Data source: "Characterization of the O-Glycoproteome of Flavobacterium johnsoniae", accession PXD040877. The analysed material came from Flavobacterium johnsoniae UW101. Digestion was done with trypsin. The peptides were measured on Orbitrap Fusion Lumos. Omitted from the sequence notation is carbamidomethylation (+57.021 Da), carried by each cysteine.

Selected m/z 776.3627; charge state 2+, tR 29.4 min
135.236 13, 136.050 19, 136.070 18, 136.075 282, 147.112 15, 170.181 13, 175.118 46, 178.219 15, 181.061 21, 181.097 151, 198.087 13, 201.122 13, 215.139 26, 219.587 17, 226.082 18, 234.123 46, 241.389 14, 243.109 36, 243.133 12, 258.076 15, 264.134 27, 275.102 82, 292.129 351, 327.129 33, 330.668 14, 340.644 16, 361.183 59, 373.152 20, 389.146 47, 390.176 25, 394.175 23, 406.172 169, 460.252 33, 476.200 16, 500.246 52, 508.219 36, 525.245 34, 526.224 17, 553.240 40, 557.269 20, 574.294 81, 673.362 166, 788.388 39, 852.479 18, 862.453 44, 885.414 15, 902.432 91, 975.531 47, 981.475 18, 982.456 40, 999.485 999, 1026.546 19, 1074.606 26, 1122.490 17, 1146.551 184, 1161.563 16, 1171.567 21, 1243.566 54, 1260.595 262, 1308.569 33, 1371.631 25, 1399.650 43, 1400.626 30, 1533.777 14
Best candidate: YQNFPNDVNVGER [almost certain]
Mass error: -0.3 ppm | Matched intensity: 78% | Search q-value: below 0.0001 | Protein: Pyruvate kinase (Fjoh_1141, A5FKV1) | Residues: 111-123
Matched peaks:
- y1, 175.118
- y3, 361.183
- y4, 460.252
- y5, 574.294
- y6, 673.362
- y7, 788.388
- y8, 902.432
- y9, 999.485
- y9++, 500.246
- y10, 1146.551
- y11, 1260.595
- b2, 292.129
- b3, 406.172
- b4, 553.240
- y5-NH3, 557.269
- y9-H2O, 981.475
- y9-NH3, 982.456
- y11-NH3, 1243.566
- y12-NH3, 1371.631
- b2-NH3, 275.102
- b3-NH3, 389.146
- a2, 264.134
- a4, 525.245
- QN internal, 243.109
- PND internal, 327.129
- QNF internal, 390.176
- imm Y, 136.075